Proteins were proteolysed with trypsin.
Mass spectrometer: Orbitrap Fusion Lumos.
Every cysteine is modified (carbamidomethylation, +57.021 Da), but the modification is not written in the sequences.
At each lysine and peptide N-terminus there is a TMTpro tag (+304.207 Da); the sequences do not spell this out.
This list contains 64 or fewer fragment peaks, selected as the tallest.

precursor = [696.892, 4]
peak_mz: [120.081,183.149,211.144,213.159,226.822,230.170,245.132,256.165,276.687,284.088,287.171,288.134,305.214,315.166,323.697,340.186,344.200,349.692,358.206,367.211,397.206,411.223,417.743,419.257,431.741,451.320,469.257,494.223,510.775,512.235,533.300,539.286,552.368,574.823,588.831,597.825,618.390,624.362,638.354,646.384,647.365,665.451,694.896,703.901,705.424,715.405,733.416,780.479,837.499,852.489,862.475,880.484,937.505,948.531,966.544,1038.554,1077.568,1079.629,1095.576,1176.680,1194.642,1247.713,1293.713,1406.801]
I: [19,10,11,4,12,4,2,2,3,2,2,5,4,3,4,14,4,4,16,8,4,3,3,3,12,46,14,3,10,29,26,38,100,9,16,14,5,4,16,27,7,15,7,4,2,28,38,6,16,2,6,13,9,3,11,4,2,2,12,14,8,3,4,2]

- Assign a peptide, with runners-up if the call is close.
  GGNLSFGTGVVIMAPLEGDITK
Chance of being right: 0.99
Next best: none in contention

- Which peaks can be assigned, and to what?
  120.081 [immonium F] | 183.149 [int. PL-CO] | 211.144 [int. PL] | 213.159 [int. VI] | 245.132 [int. IM] | 256.165 [int. GVV] | 276.687 [y2++] | 305.214 [tag ion] | 315.166 [int. NLS] | 340.186 [int. PLE] | 344.200 [int. VIM] | 397.206 [int. PLEG] | 411.223 [int. APLE] | 419.257 [b2+] | 451.320 [y1+] | 512.235 [int. PLEGD] | 533.300 [b3+] | 552.368 [y2+] | 618.390 [a4+] | 624.362 [y9++] | 646.384 [b4+] | 665.451 [y3+] | 705.424 [a5+] | 715.405 [b5-H2O+] | 733.416 [b5+] | 780.479 [y4+] | 837.499 [y5+] | 852.489 [a6+] | 862.475 [b6-H2O+] | 880.484 [b6+] | 937.505 [b7+] | 948.531 [y6-H2O+] | 966.544 [y6+] | 1038.554 [b8+] | 1077.568 [b9-H2O+] | 1079.629 [y7+] | 1095.576 [b9+] | 1176.680 [y8+] | 1194.642 [b10+] | 1247.713 [y9+] | 1293.713 [b11+] | 1406.801 [b12+]